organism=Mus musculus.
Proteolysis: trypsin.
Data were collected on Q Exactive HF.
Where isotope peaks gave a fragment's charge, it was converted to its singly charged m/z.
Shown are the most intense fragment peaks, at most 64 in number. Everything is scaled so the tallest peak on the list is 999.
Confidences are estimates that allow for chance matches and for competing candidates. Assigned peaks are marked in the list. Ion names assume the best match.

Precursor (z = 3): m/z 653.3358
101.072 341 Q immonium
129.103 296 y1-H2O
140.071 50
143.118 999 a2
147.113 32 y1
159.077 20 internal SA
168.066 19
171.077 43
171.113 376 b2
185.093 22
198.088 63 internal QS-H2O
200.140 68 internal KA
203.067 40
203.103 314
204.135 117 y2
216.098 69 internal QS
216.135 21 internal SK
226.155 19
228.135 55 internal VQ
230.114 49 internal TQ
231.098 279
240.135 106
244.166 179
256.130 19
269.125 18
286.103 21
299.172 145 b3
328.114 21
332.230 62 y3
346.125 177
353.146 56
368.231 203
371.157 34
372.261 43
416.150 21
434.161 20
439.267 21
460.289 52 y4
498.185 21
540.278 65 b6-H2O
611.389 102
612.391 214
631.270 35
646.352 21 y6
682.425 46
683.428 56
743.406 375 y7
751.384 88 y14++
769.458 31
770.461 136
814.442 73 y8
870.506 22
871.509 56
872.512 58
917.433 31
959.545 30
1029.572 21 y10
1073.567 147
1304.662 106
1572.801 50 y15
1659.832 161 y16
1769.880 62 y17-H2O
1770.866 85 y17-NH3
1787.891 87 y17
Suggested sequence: AVQSATQDQSKAPGEQKGK (99%)
PTMs: none; Bond coverage: 12 of 18; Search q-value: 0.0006; Species: Mus musculus; Neutral mass: 1956.986 Da